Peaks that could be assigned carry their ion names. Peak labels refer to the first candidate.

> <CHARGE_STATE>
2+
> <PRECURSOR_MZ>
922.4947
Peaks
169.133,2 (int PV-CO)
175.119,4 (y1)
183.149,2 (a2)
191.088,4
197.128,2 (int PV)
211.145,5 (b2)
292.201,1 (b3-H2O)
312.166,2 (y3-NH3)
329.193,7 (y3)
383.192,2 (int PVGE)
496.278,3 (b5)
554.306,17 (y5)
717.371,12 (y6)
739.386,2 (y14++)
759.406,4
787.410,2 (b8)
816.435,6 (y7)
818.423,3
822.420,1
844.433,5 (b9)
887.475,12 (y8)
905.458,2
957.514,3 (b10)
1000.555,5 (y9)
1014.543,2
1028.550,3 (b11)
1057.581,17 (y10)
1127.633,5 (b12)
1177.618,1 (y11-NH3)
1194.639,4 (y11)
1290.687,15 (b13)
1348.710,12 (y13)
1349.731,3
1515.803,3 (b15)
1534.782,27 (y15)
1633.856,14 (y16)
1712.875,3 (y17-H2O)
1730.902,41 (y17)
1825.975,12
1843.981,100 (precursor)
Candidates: {"IPVGEGPHGLAVYPQPGR": "99%"}
Modified residues: none; Elemental formula: C84H130N24O23; Monoisotopic mass: 1842.9741 Da; Backbone bonds with an ion: 14 of 17; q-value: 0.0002; Protein: Lactonase, 7-bladed beta-propeller (SRIMR7_34160, A0ABY3ZA52); Residues: 374-391; Precursor neutral mass: 1842.975 Da

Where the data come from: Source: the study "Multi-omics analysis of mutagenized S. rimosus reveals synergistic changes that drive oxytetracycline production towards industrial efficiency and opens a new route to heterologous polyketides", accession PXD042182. Material from Streptomyces rimosus subsp. rimosus was analysed. Sample details: material: cells. Proteolytic enzyme: trypsin. Measured on Q Exactive HF. Multiply charged fragments may be listed at their singly charged m/z, since the data were charge-deconvoluted.